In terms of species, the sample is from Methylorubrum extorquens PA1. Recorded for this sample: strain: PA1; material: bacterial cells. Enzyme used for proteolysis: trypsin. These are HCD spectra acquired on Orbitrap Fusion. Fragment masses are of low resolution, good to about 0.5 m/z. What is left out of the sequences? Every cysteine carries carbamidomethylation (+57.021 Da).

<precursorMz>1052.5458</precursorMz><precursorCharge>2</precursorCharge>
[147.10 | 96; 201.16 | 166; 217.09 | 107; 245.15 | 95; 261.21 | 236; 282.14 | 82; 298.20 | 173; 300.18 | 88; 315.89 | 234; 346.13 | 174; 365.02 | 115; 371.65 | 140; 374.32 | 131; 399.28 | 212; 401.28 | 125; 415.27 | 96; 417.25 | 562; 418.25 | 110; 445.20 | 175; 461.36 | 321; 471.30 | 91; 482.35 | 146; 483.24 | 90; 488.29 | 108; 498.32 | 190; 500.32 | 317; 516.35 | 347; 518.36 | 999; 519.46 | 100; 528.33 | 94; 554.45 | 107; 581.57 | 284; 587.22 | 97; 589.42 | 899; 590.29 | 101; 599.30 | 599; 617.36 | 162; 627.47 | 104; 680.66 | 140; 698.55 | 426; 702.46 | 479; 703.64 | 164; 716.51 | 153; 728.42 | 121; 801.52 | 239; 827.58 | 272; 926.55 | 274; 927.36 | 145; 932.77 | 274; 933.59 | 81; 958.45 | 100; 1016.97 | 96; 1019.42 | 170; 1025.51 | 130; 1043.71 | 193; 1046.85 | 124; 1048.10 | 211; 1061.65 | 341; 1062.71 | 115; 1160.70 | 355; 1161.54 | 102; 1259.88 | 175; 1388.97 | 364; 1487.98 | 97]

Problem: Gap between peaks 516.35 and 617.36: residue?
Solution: The difference is 101.01, which corresponds to threonine (T), residue mass 101.05.

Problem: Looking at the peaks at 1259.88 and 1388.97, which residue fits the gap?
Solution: The step is 129.09; glutamate (E) has residue mass 129.04 and matches it.

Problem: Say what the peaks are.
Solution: 147.10 y1, 261.21 y2, 374.32 y3, 461.36 y4, 518.36 y5, 589.42 y6, 702.46 y7, 801.52 y8, 1061.65 y10, 1160.70 y11, 1259.88 y12, 1388.97 y13, 1487.98 y14, 201.16 b2, 445.20 b4, 516.35 b5, 617.36 b6, 716.51 b7, 500.32 y5-H2O, 298.20 b3-H2O, 498.32 b5-H2O, 599.30 b6-H2O, 698.55 b7-H2O, 926.55 b9-H2O, 1025.51 b10-H2O, 417.25 a4, 488.29 a5, 519.46 y5 M+1, 590.29 y6 M+1, 703.64 y7 M+1, 927.36 b9-H2O M+1, 1062.71 y10 M+1, 1161.54 y11 M+1

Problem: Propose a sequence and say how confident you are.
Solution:
1) VTDEATVEVVEMVLAGSINK (0.99)